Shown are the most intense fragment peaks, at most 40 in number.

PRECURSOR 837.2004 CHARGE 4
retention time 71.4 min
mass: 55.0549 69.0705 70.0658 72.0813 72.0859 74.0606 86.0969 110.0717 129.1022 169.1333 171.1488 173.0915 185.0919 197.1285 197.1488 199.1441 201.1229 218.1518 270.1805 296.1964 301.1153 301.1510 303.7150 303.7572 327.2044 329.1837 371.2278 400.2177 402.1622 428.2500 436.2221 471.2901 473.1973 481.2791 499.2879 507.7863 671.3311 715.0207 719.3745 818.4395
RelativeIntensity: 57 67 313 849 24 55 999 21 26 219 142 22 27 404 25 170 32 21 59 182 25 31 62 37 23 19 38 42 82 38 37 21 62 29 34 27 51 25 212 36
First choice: VVATGAGDPSPFLEELHAAGVTVIPVVPSVSMAK
How sure: 0.90
Calculated mass: 3344.7690 Da; Error: +1.0 ppm; Neutral mass: 3344.772 Da
Fragment annotation: 70.0658 is imm P; 72.0813 is imm V; 74.0606 is y1++; 86.0969 is imm L/I; 110.0717 is imm H; 129.1022 is y1-H2O; 169.1333 is int(PV-CO); 171.1488 is a2; 173.0915 is int(AT); 185.0919 is int(PS); 197.1285 is int(PV); 199.1441 is b2; 201.1229 is y2-NH3; 218.1518 is y2; 270.1805 is b3; 296.1964 is int(PVV); 301.1153 is int(GAGD); 301.1510 is int(ATGA); 329.1837 is int(VATG); 371.2278 is b4; 428.2500 is b5; 436.2221 is y4; 471.2901 is a6; 481.2791 is b6-H2O; 499.2879 is b6; 507.7863 is y10++; 671.3311 is b8; 719.3745 is y7; 818.4395 is y8

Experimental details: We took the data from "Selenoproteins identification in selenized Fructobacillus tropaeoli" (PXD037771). Organism of origin: Fructobacillus tropaeoli. Recorded for this sample: strain: CRL 2034; material: cell-free extract; medium: MRSf; time: 24 h growth; extract: size-exclusion chromatography selenium peak fraction, trypsin digest. Digested with trypsin. Instrument: Q Exactive HF, HCD.